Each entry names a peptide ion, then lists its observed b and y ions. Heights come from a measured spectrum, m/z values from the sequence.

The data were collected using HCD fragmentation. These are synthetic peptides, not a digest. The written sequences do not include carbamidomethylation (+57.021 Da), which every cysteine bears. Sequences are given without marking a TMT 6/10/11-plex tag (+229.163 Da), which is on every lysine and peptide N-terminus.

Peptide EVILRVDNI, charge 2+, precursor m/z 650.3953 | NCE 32
> 246.145	2 y2
> 359.213	9 b1
> 420.779	7 b5++
> 458.281	6 b2
> 470.313	2 b6++
> 527.827	100 b7++
> 571.365	10 b3
> 584.848	10 b8++
> 616.341	2 y5
> 684.449	5 b4
> 729.425	2 y6
> 842.509	5 y7
> 941.578	5 y8

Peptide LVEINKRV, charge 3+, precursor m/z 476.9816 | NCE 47
> 118.086	1 y1
> 274.187	8 y2
> 316.226	1 y3++
> 343.254	100 b1
> 373.248	2 y4++
> 429.790	9 y5++
> 442.323	77 b2
> 494.311	12 y6++
> 543.845	5 y7++
> 571.365	78 b3
> 578.379	7 b6++
> 631.445	1 y3
> 684.449	11 b4
> 745.488	2 y4
> 798.492	6 b5
> 858.572	2 y5
> 987.615	6 y6
> 1086.683	2 y7

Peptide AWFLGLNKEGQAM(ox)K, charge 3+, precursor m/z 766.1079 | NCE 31
> 301.207	100 b1
> 747.439	100 b4
> 759.448	100 b9++
> 775.442	50 y10++
> 998.558	50 y13++

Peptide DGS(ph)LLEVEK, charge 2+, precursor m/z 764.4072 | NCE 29
> 345.197	81 b1
> 376.276	100 y1
> 402.219	29 b2
> 505.318	57 y2
> 569.217	9 b3
> 604.387	71 y3
> 682.301	4 b4
> 733.429	69 y4
> 795.385	22 b5
> 846.513	41 y5
> 924.428	18 b6
> 959.597	46 y6
> 1023.496	10 b7
> 1152.539	10 b8

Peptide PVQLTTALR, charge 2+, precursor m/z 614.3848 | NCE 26
> 175.119	100 y1
> 288.203	4 y2
> 426.291	21 b2
> 554.350	13 b3
> 561.336	11 y5
> 667.434	19 b4
> 674.420	14 y6
> 768.482	14 b5
> 802.478	30 y7
> 901.547	14 y8
> 940.567	56 b7
> 1053.651	67 b8

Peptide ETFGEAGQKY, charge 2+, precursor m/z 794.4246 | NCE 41
> 359.213	100 b1
> 460.260	68 b2
> 539.339	47 y2
> 607.329	30 b3
> 664.350	44 b4
> 667.398	16 y3
> 703.888	5 b9++
> 724.419	42 y4
> 793.393	88 b5
> 795.456	35 y5
> 864.430	38 b6
> 921.452	31 b7
> 924.499	8 y6
> 981.520	31 y7
> 1049.510	29 b8
> 1128.589	17 y8
> 1229.636	17 y9

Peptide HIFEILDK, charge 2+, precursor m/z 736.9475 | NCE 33
> 367.229	93 b1
> 376.276	100 y1
> 480.313	55 b2
> 491.303	21 y2
> 604.387	26 y3
> 627.382	18 b3
> 717.471	26 y4
> 756.424	32 b4
> 846.513	17 y5
> 869.508	18 b5
> 982.592	9 b6
> 993.582	45 y6
> 1097.619	25 b7
> 1106.666	27 y7

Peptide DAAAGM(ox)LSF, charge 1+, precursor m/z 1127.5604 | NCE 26
> 345.197	39 b1
> 366.202	2 y3
> 416.234	35 b2
> 487.271	84 b3
> 558.308	99 b4
> 615.330	57 b5
> 641.296	2 y6
> 712.333	3 y7
> 762.365	84 b6
> 783.371	4 y8
> 875.449	100 b7
> 962.481	80 b8

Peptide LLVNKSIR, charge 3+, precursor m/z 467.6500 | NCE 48
> 175.119	96 y1
> 288.203	12 y2
> 343.254	100 b1
> 366.750	2 y4++
> 375.235	11 y3
> 423.772	2 y5++
> 456.338	90 b2
> 473.306	5 y6++
> 513.857	12 b5++
> 529.848	6 y7++
> 555.407	31 b3
> 557.373	4 b6++
> 669.450	12 b4
> 732.493	2 y4
> 846.536	2 y5
> 945.604	4 y6
> 1058.688	3 y7

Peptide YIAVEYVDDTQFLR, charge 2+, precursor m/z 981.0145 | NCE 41
> 175.119	60 y1
> 288.203	20 y2
> 393.234	100 b1
> 435.271	6 y3
> 506.318	49 b2
> 563.330	7 y4
> 577.355	58 b3
> 664.378	71 y5
> 676.423	29 b4
> 779.405	36 y6
> 805.466	46 b5
> 894.432	4 y7
> 968.529	16 b6
> 993.500	3 y8
> 1067.597	3 b7
> 1182.624	2 b8
> 1297.651	3 b9
> 1384.674	4 y11
> 1455.711	5 y12
> 1568.796	4 y13